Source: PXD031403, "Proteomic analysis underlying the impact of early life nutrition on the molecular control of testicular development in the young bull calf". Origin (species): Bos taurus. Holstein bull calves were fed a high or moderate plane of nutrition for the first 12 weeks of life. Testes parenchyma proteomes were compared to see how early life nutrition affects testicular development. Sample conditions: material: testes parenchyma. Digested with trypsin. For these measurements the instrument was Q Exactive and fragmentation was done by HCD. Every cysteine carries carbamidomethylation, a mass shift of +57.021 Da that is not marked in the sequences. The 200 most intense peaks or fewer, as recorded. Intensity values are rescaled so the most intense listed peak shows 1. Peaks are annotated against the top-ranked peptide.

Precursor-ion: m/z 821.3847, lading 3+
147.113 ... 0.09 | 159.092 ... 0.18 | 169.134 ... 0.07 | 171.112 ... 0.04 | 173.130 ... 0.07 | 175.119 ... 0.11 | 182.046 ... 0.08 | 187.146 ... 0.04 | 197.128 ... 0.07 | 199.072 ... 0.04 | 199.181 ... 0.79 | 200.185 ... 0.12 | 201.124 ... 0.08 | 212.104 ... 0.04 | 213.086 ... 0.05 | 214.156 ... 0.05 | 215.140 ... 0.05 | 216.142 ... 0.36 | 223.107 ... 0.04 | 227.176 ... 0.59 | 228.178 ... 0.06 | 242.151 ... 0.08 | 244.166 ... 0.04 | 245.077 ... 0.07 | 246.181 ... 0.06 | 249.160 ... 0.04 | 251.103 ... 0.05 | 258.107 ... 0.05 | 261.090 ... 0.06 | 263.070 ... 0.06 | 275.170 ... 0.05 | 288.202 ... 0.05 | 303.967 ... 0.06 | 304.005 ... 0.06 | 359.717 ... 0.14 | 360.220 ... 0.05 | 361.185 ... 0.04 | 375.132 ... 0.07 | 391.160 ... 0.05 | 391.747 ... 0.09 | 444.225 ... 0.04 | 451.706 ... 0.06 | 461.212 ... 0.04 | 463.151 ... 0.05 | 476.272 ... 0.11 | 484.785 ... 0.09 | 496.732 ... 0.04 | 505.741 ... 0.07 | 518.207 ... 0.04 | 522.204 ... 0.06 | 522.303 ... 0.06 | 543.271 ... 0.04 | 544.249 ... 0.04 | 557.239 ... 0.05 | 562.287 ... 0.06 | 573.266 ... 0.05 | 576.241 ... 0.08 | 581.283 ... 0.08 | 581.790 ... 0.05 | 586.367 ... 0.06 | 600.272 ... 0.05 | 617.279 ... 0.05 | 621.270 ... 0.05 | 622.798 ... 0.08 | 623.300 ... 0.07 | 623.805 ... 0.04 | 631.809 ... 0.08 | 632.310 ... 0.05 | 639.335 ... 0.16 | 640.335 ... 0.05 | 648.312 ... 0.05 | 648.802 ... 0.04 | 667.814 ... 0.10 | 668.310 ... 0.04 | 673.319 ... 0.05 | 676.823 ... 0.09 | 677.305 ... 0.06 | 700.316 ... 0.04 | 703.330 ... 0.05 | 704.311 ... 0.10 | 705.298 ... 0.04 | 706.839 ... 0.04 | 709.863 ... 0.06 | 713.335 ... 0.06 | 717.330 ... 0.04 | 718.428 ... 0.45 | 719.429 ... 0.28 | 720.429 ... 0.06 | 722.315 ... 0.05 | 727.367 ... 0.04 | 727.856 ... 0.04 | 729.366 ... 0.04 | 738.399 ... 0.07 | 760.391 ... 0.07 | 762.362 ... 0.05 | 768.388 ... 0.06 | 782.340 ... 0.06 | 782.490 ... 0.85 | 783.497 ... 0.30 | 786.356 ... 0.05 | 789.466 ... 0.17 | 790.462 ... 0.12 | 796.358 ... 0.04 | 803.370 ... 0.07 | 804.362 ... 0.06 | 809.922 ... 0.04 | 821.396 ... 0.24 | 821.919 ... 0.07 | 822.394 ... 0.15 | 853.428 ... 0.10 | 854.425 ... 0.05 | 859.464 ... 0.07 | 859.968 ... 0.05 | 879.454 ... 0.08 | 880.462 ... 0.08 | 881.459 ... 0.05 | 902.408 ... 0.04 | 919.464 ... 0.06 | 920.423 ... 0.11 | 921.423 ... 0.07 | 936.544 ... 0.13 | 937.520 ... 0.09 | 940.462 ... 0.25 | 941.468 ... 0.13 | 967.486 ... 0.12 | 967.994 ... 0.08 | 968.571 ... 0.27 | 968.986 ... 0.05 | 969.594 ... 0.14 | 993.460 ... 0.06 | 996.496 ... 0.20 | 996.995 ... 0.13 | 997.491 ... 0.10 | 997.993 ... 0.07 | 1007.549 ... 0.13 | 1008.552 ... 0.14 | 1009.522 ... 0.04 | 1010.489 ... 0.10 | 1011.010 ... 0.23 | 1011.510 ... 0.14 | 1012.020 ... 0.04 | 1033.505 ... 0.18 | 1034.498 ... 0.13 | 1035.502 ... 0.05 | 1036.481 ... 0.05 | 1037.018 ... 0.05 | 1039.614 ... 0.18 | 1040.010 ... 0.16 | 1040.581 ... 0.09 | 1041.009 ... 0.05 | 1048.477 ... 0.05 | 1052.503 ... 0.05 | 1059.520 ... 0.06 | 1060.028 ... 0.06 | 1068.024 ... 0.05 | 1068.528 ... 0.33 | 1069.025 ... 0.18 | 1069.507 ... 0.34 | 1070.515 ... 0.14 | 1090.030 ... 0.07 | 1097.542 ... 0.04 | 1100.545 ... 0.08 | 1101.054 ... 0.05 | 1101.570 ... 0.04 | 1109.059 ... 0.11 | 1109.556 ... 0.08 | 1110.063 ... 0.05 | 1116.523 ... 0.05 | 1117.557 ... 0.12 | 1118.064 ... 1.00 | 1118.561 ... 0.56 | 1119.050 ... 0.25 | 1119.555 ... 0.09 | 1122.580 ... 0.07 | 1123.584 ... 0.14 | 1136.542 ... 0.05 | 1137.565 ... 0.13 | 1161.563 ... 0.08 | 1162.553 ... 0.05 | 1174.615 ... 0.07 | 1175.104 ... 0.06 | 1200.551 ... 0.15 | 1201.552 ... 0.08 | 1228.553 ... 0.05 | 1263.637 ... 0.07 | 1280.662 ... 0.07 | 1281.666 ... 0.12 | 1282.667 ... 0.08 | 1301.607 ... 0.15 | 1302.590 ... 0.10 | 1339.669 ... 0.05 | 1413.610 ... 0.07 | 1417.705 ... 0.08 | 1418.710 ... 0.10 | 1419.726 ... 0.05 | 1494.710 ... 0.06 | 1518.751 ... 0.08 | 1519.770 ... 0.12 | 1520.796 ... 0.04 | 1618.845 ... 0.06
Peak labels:
mz,ion
147.113,y1
246.181,y2
476.272,y4
639.335,y5
738.399,y6
853.428,y7
940.462,y8
1069.507,y9
1200.551,y10
1301.607,y11
1100.545,y19++
263.070,b2
463.151,b4
576.241,b5
920.423,b8
1033.505,b9
1161.563,b10
581.283,b10++
631.809,b11++
199.072,b2-CH4SO
902.408,b8-H2O
451.706,b8-H2O++
622.798,b11-H2O++
796.358,b14-H2O++
581.790,b10++ M+1
623.300,b11-H2O++ M+1
623.805,b11-H2O++ M+2
632.310,b11++ M+1
640.335,y5 M+1
854.425,y7 M+1
921.423,b8 M+1
941.468,y8 M+1
1070.515,y9 M+1
1101.054,y19++ M+1
1201.552,y10 M+1
Best candidate: DM[Oxidation]EALRSTIQTMESDVYTEVK, 99%
Calculated mass: 2461.1353 Da
Share of listed intensity explained: 16%
Source protein: Cytoskeleton associated protein 4 (CKAP4, F1ME65)
Organism: Bos taurus
Observed mass: 2461.132 Da
Residues the ladder does not order: D1-M2, E3-A4, R6-T8, T18-E19